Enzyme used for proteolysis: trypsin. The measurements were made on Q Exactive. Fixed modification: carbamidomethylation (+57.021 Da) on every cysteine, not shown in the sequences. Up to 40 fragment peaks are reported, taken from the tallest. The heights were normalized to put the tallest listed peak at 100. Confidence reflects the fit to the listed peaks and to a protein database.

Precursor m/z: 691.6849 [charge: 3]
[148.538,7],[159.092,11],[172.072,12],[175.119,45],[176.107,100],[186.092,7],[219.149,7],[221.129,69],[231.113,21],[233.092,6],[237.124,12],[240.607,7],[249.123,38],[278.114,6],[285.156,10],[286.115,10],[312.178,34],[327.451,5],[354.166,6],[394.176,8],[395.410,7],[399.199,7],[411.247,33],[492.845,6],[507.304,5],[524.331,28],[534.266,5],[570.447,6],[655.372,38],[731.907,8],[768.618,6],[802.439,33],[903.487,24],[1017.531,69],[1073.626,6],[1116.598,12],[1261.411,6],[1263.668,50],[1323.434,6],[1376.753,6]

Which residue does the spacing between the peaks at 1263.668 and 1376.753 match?
Observed 113.085, residue mass 113.084, matched to leucine or isoleucine (L/I).

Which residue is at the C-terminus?
Arginine (R)

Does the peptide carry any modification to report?
Modifications to report: none.

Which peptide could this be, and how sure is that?
1. FTYNGNIFVNTFMLVHR	almost certain, 99%

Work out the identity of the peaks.
175.12 [y1], 312.18 [y2], 411.25 [y3], 524.33 [y4], 655.37 [y5], 802.44 [y6], 903.49 [y7], 1017.53 [y8], 1116.60 [y9], 1263.67 [y10], 1376.75 [y11], 249.12 [b2], 507.30 [y4-NH3], 231.11 [b2-H2O], 394.18 [b3-H2O], 221.13 [a2], 172.07 [int(NG)], 278.11 [int(YN)], 285.16 [int(GNI)], 286.12 [int(NGN)], 399.20 [int(NGNI)]

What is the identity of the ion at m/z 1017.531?
m/z 1017.531 corresponds to y8, i.e. the last 8 residues (NTFMLVHR), charge 1+.

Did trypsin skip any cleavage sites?
No site was missed.

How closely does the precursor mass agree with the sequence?
By calculation the m/z is 691.6840, which means an error of +1.3 ppm.

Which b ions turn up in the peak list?
b2.